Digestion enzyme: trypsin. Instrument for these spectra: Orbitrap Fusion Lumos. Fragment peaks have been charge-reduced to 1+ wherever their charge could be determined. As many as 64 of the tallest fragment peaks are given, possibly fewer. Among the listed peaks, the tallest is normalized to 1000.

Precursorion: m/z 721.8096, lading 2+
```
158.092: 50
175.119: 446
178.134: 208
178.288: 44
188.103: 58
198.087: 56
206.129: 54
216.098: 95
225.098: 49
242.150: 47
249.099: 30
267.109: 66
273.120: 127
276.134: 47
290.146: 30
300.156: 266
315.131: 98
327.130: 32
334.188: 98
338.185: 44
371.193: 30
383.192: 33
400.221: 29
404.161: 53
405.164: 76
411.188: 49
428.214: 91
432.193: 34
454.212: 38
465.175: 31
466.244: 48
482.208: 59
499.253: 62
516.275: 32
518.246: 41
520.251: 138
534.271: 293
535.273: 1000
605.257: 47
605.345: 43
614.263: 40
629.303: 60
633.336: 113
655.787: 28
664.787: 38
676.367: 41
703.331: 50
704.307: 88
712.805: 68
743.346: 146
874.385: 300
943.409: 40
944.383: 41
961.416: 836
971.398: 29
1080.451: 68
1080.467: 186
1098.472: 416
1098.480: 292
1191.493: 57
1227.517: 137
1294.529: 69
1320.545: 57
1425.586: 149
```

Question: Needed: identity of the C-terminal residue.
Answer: Arginine, symbol R.

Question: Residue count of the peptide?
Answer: The peptide is 11 residues long.

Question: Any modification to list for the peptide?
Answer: No, there is none to report.

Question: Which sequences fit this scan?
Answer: NTEHSMNYQYR (99%)

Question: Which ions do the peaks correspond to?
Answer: 175.119: y1, 338.185: y2, 466.244: y3, 629.303: y4, 743.346: y5, 874.385: y6, 961.416: y7, 1098.480: y8, 1227.517: y9, 614.263: y9++, 664.787: y10++, 216.098: b2, 158.092: y1-NH3, 943.409: y7-H2O, 944.383: y7-NH3, 1080.467: y8-H2O, 605.257: y9-H2O++, 655.787: y10-H2O++, 198.087: b2-H2O, 327.130: b3-H2O, 465.175: b4-NH3, 188.103: a2, 712.805: precursor-H2O++, 225.098: int(HS), 249.099: int(EH-H2O), 267.109: int(EH)

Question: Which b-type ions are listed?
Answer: b2.

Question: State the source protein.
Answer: Interleukin enhancer-binding factor 3 (Ilf3, Q9Z1X4), residues 888 to 898.

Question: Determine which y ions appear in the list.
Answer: y1, y2, y3, y4, y5, y6, y7, y8, y9 and y10.

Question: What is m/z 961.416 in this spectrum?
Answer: m/z 961.416 is due to y7, that is, the last 7 residues (SMNYQYR), charge 1+.